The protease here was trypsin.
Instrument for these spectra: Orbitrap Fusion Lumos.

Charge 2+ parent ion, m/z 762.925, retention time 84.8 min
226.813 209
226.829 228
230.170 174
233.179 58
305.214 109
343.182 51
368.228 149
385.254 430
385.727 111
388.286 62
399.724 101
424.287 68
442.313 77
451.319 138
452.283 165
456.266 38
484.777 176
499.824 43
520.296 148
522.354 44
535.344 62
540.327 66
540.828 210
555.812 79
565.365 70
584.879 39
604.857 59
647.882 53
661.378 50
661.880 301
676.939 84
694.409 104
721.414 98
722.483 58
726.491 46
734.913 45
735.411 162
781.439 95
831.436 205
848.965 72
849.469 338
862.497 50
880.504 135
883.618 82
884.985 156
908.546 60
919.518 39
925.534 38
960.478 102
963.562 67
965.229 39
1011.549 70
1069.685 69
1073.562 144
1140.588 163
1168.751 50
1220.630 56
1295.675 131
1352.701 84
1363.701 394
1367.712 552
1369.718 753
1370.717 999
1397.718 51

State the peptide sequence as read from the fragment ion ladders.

The 2+ precursor ion, m/z 762.925, has neutral mass 1523.835 Da.

Starting from water plus a proton (19.018), the y series reads from the C-terminus:
y? 385.254: +366.236 = a stretch that the mass alone does not identify
y? 831.436: +446.182 = a stretch that the mass alone does not identify
y? 960.478: +129.042 = E
y? 1073.562: +113.084 = L/I
The last y ion falls 451.28 short of MH+, which corresponds to F with the terminal +304.21

With a proton (1.007) as the starting point, the b ladder from the N-terminus reads:
b1 452.283: +451.276 = F with the terminal +304.21
b2 565.365: +113.082 = L/I
b3 694.409: +129.044 = E
b4 781.439: +87.030 = S
b5 880.504: +99.065 = V
b6 1011.549: +131.045 = M
b7 1140.588: +129.039 = E
Taking water and the last b ion from MH+ leaves 366.24 = a stretch that the mass alone does not identify

Combined: [+304.2071]-FLESVME[366.236]. These steps give only the mass of each gap. Mass does not tell L from I, so L stands for either.

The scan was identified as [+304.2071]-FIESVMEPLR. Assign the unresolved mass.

PLR accounts for the 366.236 gap (calc. 366.238).
Total: 1523.834 Da calculated, 1523.835 Da from the precursor.

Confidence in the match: almost certain, 99%
Assignments:
385.254 y3
831.436 y7
452.283 b1
1140.588 b7
368.228 y3-NH3
1073.562 y9
880.504 b5
305.214 cleaved tag
694.409 b3
960.478 y8
781.439 b4
565.365 b2
1011.549 b6
424.287 a1
862.497 b5-H2O